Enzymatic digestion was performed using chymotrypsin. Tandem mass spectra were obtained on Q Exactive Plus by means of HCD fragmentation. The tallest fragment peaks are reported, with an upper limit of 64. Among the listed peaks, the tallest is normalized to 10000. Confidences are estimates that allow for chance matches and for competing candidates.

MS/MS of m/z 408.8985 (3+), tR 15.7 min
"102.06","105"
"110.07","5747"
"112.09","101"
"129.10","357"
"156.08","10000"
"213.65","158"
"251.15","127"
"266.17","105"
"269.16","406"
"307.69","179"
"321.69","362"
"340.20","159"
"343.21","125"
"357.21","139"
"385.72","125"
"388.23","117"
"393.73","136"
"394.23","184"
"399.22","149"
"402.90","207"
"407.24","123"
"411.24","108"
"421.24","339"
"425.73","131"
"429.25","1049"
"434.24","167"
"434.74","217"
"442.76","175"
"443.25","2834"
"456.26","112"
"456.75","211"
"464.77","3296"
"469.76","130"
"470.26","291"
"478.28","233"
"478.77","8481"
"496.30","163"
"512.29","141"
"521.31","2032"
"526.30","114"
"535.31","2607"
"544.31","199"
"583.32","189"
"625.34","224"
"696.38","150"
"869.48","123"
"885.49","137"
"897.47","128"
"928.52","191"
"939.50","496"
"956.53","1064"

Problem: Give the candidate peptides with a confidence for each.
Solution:
1) RIRSEATAAIH (very strong, 99%)

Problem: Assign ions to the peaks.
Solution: Imm-E = 102.06 | Imm-H = 110.07 | Imm-R-NH3 = 112.09 | y_1 = 156.08 | b_3++ = 213.65 | y_2-H2O = 251.15 | y_2 = 269.16 | b_5++ = 321.69 | y_3 = 340.20 | b_6++ = 357.21 | p-H2O+++ = 402.90 | y_4 = 411.24 | b_8-H2O++ = 434.24 | b_8-NH3++ = 434.74 | b_8++ = 443.25 | b_9-H2O++ = 469.76 | b_9-NH3++ = 470.26 | b_9++ = 478.77 | b_4-NH3 = 496.30 | y_5 = 512.29 | b_10-H2O++ = 526.30 | b_10++ = 535.31 | y_6 = 583.32 | b_5-NH3 = 625.34 | b_6-NH3 = 696.38 | b_8 = 885.49 | b_9-NH3 = 939.50 | b_9 = 956.53

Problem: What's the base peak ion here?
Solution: The peak at m/z 156.08 is y_1: the last residue (H), charge 1+.